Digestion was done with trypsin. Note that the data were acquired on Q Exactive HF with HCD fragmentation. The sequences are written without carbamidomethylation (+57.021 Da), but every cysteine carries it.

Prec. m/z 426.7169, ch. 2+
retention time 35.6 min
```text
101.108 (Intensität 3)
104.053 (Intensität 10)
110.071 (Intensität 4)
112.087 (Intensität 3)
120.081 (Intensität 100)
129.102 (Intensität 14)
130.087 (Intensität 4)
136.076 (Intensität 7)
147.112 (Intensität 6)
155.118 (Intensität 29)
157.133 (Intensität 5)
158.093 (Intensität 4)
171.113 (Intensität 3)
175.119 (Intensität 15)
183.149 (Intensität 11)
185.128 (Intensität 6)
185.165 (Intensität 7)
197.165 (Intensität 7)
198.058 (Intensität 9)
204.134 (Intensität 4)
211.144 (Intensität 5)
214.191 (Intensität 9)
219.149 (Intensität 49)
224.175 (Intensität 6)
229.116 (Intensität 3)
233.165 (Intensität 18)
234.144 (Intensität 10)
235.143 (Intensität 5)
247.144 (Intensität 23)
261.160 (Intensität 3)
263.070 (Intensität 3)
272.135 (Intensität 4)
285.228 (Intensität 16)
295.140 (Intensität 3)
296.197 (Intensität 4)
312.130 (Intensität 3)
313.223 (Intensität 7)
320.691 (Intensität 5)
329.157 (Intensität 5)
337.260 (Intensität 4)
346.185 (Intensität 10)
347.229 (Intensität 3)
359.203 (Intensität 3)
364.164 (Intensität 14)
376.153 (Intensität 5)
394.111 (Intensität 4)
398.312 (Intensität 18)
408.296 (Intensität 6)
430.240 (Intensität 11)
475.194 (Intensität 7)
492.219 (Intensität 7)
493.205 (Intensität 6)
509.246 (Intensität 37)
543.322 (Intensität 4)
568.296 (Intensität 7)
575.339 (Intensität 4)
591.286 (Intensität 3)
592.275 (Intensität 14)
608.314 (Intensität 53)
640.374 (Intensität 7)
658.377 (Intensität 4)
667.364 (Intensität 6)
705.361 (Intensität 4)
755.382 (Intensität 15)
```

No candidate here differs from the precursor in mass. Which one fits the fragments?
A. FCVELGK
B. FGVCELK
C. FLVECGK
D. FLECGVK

C, sequence FLVECGK. Matches among the b and y ions: 3 for A, 2 for B, 7 for C and 4 for D.

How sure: secure, 99%
Ion assignments: 101.108 = immonium K, 120.081 = immonium F, 129.102 = y1-18, 130.087 = y1-17, 147.112 = y1, 204.134 = y2, 233.165 = a2, 261.160 = b2, 364.164 = y3, 475.194 = y4-18, 493.205 = y4, 592.275 = y5, 705.361 = y6